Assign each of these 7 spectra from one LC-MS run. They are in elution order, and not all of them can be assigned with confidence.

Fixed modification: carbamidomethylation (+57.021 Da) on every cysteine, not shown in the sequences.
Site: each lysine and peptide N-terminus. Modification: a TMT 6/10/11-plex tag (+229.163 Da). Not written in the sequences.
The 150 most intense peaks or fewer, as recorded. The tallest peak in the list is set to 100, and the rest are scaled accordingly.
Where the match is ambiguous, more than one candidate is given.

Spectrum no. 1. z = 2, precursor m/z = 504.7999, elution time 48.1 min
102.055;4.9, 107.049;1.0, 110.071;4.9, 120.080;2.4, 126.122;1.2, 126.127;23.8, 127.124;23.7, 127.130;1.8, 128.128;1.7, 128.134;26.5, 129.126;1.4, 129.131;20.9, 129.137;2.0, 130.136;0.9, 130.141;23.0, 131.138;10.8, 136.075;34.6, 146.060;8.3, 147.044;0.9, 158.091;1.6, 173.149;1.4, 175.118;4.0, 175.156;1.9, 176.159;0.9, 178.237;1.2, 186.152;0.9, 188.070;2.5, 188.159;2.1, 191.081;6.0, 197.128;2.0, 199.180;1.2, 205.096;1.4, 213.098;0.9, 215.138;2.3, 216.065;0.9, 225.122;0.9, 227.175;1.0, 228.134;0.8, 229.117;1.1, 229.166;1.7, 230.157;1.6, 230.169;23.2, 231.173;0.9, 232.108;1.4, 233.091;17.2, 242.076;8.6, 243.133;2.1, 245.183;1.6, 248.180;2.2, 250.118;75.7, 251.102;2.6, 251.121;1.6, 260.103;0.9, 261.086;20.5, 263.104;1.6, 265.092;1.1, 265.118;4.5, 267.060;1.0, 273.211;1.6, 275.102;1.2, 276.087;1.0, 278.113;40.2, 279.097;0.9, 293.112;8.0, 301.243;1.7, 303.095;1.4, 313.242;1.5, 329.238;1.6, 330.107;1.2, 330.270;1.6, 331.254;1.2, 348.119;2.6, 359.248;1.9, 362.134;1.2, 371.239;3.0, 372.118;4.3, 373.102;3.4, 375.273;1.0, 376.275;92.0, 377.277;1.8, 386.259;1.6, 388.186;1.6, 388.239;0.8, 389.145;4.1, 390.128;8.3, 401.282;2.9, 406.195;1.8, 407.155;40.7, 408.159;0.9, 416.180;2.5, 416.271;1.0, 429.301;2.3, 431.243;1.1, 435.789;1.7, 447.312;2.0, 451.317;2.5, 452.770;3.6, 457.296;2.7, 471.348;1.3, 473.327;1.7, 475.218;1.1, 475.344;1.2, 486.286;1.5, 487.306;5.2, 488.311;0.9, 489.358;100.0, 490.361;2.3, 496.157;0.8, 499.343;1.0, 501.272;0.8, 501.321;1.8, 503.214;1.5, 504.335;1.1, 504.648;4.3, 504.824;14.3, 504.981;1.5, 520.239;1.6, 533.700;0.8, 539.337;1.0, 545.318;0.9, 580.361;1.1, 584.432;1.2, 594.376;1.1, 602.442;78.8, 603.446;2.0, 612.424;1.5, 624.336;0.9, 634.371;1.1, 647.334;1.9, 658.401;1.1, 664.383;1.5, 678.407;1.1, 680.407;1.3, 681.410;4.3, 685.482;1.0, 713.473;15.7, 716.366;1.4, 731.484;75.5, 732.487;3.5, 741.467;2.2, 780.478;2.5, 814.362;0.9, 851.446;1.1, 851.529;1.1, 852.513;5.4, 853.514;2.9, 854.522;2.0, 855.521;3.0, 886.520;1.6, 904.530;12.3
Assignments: none
Match: not identified
Neutral mass: 1007.585 Da

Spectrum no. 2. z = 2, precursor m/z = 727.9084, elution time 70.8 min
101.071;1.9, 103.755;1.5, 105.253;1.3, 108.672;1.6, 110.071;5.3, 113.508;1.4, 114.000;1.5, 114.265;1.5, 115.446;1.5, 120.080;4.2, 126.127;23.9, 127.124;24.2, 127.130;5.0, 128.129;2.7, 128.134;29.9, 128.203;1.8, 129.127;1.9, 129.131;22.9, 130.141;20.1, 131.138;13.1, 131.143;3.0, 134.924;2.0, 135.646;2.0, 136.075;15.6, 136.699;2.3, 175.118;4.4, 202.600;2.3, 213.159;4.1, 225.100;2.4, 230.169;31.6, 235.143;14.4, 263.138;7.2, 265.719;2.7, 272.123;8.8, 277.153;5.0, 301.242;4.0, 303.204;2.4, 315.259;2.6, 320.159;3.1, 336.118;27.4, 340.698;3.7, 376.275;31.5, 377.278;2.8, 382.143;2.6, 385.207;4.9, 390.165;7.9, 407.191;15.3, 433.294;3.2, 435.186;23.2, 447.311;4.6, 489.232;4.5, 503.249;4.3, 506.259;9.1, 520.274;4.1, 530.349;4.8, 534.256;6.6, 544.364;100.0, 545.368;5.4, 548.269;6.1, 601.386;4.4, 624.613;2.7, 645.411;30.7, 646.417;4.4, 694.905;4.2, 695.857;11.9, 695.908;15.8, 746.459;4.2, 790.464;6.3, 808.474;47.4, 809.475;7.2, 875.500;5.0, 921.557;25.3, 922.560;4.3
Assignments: none
Match: unassigned
Neutral mass: 1453.802 Da

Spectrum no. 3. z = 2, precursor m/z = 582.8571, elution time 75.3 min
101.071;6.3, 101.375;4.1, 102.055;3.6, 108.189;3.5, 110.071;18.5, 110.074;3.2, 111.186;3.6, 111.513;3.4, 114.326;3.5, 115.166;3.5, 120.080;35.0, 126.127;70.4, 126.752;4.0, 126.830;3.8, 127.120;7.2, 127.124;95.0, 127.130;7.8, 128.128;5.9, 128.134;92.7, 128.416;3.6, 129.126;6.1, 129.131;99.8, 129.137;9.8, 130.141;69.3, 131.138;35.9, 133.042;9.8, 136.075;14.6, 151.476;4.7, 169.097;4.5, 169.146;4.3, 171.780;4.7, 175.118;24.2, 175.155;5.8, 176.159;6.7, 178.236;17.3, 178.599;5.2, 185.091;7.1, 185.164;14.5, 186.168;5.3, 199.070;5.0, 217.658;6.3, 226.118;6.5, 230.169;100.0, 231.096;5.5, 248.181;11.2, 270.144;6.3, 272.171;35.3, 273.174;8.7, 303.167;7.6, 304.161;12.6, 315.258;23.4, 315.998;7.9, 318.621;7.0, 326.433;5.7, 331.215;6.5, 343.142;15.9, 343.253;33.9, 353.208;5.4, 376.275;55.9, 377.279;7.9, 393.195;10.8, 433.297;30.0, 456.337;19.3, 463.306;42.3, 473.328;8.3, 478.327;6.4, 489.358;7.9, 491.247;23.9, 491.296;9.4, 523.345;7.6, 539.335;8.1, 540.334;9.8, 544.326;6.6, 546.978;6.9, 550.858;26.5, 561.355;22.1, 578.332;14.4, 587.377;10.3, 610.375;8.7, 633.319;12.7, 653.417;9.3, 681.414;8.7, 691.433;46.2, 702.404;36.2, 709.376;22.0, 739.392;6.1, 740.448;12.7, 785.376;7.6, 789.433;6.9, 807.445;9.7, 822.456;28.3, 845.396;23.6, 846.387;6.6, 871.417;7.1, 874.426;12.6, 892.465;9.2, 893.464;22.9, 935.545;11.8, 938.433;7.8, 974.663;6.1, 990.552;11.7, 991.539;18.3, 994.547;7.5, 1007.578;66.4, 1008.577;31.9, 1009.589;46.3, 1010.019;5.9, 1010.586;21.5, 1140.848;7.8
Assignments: none
Match: unassigned
Neutral mass: 1163.700 Da

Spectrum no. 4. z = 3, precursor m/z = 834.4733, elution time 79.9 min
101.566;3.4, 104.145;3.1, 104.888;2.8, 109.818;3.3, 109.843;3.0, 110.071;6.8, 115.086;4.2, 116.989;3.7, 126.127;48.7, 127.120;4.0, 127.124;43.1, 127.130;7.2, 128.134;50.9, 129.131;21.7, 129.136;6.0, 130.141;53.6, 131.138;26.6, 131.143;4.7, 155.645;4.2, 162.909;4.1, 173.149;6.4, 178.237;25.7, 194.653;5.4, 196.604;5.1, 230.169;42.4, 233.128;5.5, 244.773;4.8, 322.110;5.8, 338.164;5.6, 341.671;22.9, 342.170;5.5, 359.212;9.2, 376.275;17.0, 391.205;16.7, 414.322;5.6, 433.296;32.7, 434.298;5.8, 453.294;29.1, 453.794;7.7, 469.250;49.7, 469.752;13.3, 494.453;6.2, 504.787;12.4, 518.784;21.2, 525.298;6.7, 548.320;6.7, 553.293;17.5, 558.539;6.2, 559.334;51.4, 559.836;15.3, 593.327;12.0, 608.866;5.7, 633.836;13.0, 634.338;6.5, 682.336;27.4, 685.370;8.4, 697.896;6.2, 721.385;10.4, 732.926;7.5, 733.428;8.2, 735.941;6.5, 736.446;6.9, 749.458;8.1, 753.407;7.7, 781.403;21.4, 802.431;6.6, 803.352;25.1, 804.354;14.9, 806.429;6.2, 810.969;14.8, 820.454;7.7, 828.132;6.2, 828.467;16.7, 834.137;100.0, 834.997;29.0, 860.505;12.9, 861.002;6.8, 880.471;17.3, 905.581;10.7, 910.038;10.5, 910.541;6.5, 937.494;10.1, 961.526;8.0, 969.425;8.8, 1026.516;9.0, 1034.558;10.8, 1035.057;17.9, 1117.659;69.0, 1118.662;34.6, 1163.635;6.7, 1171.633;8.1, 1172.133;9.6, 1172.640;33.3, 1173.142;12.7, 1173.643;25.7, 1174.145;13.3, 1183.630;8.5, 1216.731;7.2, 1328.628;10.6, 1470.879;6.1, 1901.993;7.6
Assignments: none
Match: no peptide assigned
Neutral mass: 2500.398 Da

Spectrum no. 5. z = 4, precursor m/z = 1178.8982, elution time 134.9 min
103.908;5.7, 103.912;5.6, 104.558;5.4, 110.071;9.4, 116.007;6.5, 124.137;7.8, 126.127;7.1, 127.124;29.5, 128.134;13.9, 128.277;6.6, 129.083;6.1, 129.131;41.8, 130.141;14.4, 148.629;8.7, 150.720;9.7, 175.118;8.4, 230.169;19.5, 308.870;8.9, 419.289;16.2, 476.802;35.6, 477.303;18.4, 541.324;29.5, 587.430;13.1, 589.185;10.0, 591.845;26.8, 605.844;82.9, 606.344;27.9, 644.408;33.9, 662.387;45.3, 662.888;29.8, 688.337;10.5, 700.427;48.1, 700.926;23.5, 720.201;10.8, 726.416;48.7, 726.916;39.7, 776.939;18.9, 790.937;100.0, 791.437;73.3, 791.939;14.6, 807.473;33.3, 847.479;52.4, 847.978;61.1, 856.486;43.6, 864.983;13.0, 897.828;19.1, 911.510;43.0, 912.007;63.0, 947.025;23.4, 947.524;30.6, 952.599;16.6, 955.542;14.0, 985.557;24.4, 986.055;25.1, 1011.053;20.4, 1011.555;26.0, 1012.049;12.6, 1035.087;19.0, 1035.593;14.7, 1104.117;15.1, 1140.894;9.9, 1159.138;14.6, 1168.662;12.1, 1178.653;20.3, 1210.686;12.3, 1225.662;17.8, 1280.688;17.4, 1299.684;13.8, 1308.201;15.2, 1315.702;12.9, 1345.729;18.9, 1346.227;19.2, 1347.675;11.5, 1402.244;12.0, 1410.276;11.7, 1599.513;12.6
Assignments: none
Match: unidentified
Neutral mass: 4711.564 Da

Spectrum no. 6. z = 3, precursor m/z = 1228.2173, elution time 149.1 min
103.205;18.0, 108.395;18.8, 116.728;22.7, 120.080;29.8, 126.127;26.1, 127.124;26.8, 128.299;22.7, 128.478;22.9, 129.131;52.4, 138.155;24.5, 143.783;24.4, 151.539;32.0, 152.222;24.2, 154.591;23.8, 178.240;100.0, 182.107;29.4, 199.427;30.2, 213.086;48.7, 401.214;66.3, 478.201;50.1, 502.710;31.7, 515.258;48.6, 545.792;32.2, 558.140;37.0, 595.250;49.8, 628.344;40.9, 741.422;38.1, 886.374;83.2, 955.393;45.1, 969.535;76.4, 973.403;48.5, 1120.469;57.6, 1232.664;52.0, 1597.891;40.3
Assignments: none
Match: not identified
Neutral mass: 3681.630 Da

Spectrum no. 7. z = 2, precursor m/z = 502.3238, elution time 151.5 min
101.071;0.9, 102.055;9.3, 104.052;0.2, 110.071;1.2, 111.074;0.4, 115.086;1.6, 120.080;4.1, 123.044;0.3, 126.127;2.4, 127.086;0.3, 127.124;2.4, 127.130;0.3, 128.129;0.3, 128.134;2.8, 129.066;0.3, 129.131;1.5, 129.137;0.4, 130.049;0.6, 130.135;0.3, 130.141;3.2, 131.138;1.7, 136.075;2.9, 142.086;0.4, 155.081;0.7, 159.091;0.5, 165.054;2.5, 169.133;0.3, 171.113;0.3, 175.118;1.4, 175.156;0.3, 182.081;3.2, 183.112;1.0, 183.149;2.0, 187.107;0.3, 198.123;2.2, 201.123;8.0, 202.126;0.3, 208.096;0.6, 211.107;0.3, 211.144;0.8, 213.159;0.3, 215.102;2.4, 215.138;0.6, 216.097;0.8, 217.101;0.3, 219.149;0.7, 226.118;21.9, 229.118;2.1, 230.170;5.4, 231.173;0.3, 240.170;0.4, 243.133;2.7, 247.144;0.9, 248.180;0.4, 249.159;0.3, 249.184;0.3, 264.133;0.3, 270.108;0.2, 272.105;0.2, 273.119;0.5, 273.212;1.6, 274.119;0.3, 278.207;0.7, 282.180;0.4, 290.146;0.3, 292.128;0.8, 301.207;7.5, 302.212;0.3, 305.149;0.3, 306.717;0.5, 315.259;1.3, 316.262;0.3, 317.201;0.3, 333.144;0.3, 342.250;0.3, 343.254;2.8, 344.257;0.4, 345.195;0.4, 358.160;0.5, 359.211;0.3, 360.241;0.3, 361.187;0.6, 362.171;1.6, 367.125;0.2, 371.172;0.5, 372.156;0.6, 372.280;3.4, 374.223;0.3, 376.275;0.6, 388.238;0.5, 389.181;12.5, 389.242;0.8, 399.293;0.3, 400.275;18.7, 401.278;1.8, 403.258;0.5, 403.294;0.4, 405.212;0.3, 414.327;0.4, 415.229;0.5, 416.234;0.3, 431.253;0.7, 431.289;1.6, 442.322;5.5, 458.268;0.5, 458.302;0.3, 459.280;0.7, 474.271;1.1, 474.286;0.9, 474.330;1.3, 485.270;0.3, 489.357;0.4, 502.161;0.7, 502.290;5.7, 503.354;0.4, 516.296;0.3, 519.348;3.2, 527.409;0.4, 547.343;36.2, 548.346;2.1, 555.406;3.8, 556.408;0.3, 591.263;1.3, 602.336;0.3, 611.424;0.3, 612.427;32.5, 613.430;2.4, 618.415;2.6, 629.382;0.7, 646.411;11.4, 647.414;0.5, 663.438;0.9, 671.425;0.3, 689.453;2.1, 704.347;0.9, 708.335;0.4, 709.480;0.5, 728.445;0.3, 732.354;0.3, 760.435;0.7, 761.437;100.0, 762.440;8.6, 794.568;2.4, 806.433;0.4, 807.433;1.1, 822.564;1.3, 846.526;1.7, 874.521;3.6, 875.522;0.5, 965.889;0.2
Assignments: 182.081 [y_1], 343.254 [b_1], 442.322 [b_2], 555.406 [b_3], 612.427 [b_4], 709.480 [b_5], 822.564 [b_6], 315.259 [a_1], 414.327 [a_2], 527.409 [a_3], 794.568 [a_6], 136.075 [Imm-Y], 230.170 [whole tag], 126.127 [tag reporter], 127.124 [tag reporter], 127.130 [tag reporter], 128.129 [tag reporter], 128.134 [tag reporter], 129.131 [tag reporter], 129.137 [tag reporter], 130.135 [tag reporter], 130.141 [tag reporter], 131.138 [tag reporter], 231.173 [whole tag iso1], 316.262 [a_1 iso1], 344.257 [b_1 iso1], 556.408 [b_3 iso1], 613.430 [b_4 iso1]
Match: IVLGPIY, 0.70; another sequence or form, 0.30
Neutral mass: 1002.633 Da

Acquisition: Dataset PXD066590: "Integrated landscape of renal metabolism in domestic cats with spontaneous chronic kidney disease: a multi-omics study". Species sampled: Felis catus. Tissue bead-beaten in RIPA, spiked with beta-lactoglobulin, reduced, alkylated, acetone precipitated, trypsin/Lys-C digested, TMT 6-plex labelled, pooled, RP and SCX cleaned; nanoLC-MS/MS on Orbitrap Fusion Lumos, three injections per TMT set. The sample: material: kidney cortex. Protein cleavage by trypsin. The data come from Orbitrap Fusion Lumos.